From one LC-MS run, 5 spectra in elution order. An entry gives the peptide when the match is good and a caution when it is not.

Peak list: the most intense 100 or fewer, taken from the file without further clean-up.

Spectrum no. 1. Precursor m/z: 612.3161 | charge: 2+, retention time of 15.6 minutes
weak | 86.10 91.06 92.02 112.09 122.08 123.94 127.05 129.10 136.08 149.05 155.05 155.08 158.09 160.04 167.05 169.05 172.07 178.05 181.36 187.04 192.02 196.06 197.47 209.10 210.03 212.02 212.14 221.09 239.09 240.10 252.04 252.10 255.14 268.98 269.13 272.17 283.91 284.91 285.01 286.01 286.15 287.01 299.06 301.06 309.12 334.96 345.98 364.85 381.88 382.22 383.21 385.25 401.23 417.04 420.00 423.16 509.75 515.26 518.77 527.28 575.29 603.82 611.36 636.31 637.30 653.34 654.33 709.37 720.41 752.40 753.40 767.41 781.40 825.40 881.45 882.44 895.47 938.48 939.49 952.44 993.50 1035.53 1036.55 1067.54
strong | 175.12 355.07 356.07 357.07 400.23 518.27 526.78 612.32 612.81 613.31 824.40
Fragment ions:
175.12,y1+
272.17,y2+
400.23,y3+
515.26,y4+
526.78,y9++
172.07,b2+
269.13,b3+
709.37,b7+
824.40,b8+
158.09,y1-NH3+
255.14,y2-NH3+
382.22,y3-H2O+
383.21,y3-NH3+
653.34,y5-H2O+
654.33,y5-NH3+
767.41,y6-NH3+
881.45,y7-NH3+
938.48,y8-NH3+
1035.53,y9-NH3+
518.27,y9-NH3++
575.29,y10-NH3++
155.05,b2-NH3+
252.10,b3-NH3+
309.12,b4-NH3+
423.16,b5-NH3+
612.32,parent++
155.08,internal PG
86.10,imm L/I
112.09,imm R-NH3
401.23,y3+ isotope
518.77,y9-NH3++ isotope
527.28,y9++ isotope
825.40,b8+ isotope
939.49,y8-NH3+ isotope
Peptide matches: {"GNPGNIRDQPR": "99%"}
Mods: none; Precursor mass error: +0.8 ppm; Backbone bonds with an ion: 6 of 10; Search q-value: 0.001; Protein: Complement C1q subcomponent subunit A (C1qa, P98086)

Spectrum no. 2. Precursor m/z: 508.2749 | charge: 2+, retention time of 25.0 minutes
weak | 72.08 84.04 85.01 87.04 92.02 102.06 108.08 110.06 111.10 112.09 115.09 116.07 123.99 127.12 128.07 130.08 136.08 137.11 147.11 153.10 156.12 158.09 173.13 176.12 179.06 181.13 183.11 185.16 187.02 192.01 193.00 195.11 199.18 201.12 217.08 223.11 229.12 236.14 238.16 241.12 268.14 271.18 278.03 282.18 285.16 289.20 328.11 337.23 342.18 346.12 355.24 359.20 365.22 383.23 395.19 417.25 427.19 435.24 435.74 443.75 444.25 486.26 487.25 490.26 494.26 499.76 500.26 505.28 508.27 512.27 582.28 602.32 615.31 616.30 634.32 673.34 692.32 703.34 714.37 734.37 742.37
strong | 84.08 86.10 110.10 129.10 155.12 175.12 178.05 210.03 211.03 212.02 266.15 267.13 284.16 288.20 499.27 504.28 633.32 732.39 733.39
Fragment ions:
175.12,y1+
288.20,y2+
417.25,y3+
504.28,y4+
633.32,y5+
732.39,y6+
284.16,b2+
383.23,b3+
512.27,b4+
158.09,y1-NH3+
271.18,y2-NH3+
486.26,y4-H2O+
487.25,y4-NH3+
615.31,y5-H2O+
266.15,b2-H2O+
267.13,b2-NH3+
365.22,b3-H2O+
494.26,b4-H2O+
128.07,a1+
355.24,a3+
499.27,parent-H2O++
508.27,parent++
201.12,internal VE-CO
217.08,internal ES
229.12,internal VE
328.11,internal ESE-H2O
346.12,internal ESE
72.08,imm V
84.04,imm E-H2O
84.08,imm K-NH3
86.10,imm L/I
102.06,imm E
112.09,imm R-NH3
176.12,y1+ isotope
268.14,b2-NH3+ isotope
285.16,b2+ isotope
289.20,y2+ isotope
505.28,y4+ isotope
634.32,y5+ isotope
733.39,y6+ isotope
Peptide matches: {"[+26.0157]-EKVESELR": "70%", "other": "30%"}

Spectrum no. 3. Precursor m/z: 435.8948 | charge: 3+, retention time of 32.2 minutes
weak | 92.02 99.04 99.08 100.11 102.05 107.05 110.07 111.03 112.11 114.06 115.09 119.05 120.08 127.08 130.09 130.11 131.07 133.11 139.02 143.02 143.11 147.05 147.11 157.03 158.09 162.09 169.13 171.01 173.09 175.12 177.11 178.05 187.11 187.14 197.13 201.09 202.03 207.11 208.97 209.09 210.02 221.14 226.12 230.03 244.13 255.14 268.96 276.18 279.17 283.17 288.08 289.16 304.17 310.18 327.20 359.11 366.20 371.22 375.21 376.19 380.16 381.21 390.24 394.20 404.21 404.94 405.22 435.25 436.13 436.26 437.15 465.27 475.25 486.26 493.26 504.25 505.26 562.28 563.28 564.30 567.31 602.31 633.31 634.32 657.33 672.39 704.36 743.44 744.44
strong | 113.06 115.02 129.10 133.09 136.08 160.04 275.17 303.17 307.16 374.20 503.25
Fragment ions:
147.11,y1+
390.24,y3+
562.28,y5+
633.31,y6+
704.36,y7+
303.17,b2+
374.20,b3+
503.25,b4+
602.31,b5+
129.10,y1-H2O+
130.09,y1-NH3+
187.11,y3-NH3++
244.13,y4-H2O++
162.09,a1+
275.17,a2+
475.25,a4+
102.05,imm E
136.08,imm Y
130.11,y1-H2O+ isotope
304.17,b2+ isotope
375.21,b3+ isotope
504.25,b4+ isotope
563.28,y5+ isotope
634.32,y6+ isotope
Peptide matches: {"[+26.0157]-YLAEVAAGDDKK": "90%"}
Mods: an acetaldehyde adduct on the N-terminus; Precursor mass error: +1.0 ppm; Backbone bonds with an ion: 8 of 11; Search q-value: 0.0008; Protein: 14-3-3 protein zeta/delta (Ywhaz, P63101)

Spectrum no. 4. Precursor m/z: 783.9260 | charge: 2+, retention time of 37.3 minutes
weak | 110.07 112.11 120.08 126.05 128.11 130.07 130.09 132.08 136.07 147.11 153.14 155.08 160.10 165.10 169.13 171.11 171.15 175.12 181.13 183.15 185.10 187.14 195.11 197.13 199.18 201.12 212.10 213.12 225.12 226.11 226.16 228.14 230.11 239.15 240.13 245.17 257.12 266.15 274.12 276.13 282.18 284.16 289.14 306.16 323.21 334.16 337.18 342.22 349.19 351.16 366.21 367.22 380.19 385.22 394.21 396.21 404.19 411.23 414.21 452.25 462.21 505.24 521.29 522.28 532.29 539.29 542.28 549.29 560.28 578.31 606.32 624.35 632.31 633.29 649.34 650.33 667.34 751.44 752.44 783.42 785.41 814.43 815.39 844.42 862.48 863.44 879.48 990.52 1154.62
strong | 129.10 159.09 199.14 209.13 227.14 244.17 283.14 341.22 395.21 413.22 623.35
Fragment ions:
147.11,y1+
244.17,y2+
341.22,y3+
623.35,y6+
751.44,y7+
1154.62,y10+
227.14,b2+
413.22,b3+
560.28,b4+
129.10,y1-H2O+
130.09,y1-NH3+
226.16,y2-H2O+
323.21,y3-H2O+
452.25,y4-NH3+
606.32,y6-NH3+
862.48,y8-NH3+
209.13,b2-H2O+
395.21,b3-H2O+
542.28,b4-H2O+
128.11,a1+
199.14,a2+
385.22,a3+
155.08,internal PG
195.11,internal PP
276.13,internal FQ
283.14,internal PGQ
306.16,internal WF-CO
334.16,internal WF
380.19,internal PGQP
404.19,internal FQQ
411.23,internal QKPG
462.21,internal WFQ
532.29,internal FQQK
120.08,imm F
159.09,imm W
160.10,imm W isotope
245.17,y2+ isotope
342.22,y3+ isotope
752.44,y7+ isotope
Peptide matches: {"[+42.0106]-LAWFQQKPGQPPK": "85%", "other": "15%"}
Mods: acetylation on the N-terminus; Precursor mass error: +1.3 ppm; Backbone bonds with an ion: 8 of 12; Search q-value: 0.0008

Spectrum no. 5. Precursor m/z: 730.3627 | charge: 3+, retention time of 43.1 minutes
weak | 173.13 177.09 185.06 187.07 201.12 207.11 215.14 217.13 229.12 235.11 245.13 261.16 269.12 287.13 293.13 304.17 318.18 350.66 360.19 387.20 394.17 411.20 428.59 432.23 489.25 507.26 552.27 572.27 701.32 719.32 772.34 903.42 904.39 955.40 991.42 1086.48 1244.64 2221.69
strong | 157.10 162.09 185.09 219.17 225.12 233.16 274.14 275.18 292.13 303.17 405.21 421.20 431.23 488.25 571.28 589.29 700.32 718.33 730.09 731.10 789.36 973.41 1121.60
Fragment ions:
177.09,y2+
274.14,y3+
421.20,y4+
303.17,b2+
431.23,b3+
488.25,b4+
589.29,b5+
718.33,b6+
789.36,b7+
904.39,b8+
991.42,b9+
571.28,b5-H2O+
572.27,b5-NH3+
700.32,b6-H2O+
701.32,b6-NH3+
772.34,b7-NH3+
973.41,b9-H2O+
275.18,a2+
157.10,internal PS-CO
173.13,internal SI-CO
185.09,internal PS
187.07,internal AD
201.12,internal SI
207.11,internal FS-CO
217.13,internal FP-CO
233.16,internal IF-CO
235.11,internal FS
245.13,internal FP
261.16,internal IF
269.12,internal QGT-H2O
287.13,internal QGT
292.13,internal YQ
318.18,internal GFL
405.21,internal IFSG
304.17,b2+ isotope
489.25,b4+ isotope
Peptide matches: {"[+26.0157]-IYQGTEADSIFSGFLIFPSA": "90%"}
Mods: an acetaldehyde adduct on the N-terminus; Precursor mass error: -3.0 ppm; Backbone bonds with an ion: 11 of 19; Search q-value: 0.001; Protein: Complement C1q subcomponent subunit A (C1qa, P98086)

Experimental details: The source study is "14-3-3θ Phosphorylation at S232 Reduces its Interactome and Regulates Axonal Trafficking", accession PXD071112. Biological source: Mus musculus. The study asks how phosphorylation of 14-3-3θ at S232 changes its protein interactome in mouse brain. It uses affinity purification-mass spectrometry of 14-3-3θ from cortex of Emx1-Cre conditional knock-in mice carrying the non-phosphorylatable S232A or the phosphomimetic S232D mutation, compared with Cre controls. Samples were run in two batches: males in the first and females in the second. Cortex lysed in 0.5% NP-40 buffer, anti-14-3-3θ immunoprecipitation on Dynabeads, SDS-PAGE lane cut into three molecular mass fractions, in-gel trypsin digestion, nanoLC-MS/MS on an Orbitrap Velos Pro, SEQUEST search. The sample: material: cerebral cortex; genotype: Cre control; sex: male; time: 3 months of age; extract: anti-14-3-3θ immunoprecipitation. Proteins were proteolysed with trypsin. Tandem mass spectra were obtained on LTQ Orbitrap Velos by means of HCD fragmentation.